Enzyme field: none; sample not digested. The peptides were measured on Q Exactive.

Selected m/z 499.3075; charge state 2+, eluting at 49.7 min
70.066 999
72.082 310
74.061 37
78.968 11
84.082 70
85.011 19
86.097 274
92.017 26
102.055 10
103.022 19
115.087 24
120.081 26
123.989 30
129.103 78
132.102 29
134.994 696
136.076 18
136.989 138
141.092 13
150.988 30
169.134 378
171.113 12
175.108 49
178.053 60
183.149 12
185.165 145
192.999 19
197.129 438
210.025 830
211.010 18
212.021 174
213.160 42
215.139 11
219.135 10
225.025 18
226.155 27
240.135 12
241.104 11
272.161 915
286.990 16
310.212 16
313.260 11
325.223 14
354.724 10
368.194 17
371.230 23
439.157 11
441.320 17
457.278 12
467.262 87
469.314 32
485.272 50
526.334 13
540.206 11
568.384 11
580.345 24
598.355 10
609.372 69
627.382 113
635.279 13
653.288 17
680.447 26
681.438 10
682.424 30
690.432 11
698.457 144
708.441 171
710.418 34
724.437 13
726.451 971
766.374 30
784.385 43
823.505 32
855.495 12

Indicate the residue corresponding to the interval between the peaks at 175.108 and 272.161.
With a residue mass of 97.053, proline (P) matches the gap of 97.053.

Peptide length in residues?
The peptide is 11 residues long.

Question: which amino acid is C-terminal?
G, that is, glycine.

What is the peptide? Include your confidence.
- KIGGIGTVPVG [99%]

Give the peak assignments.
70.066 = immonium P; 72.082 = immonium V; 74.061 = immonium T; 84.082 = immonium K-NH3; 86.097 = immonium L/I; 169.134 = internal-VP-CO; 171.113 = internal-IG; 175.108 = y2; 197.129 = internal-VP; 226.155 = b5-H2O^2; 272.161 = y3; 354.724 = b8-H2O^2; 371.230 = y4; 441.320 = a5; 469.314 = b5; 526.334 = b6; 609.372 = b7-H2O; 627.382 = b7; 698.457 = a8; 708.441 = b8-H2O; 726.451 = b8; 823.505 = b9

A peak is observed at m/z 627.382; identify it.
Assignment for m/z 627.382: b7, i.e. the first 7 residues (KIGGIGT), charge 1+.

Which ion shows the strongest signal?
m/z 70.066 is immonium P: the immonium ion of proline.

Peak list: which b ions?
b5, b6, b7, b8 and b9.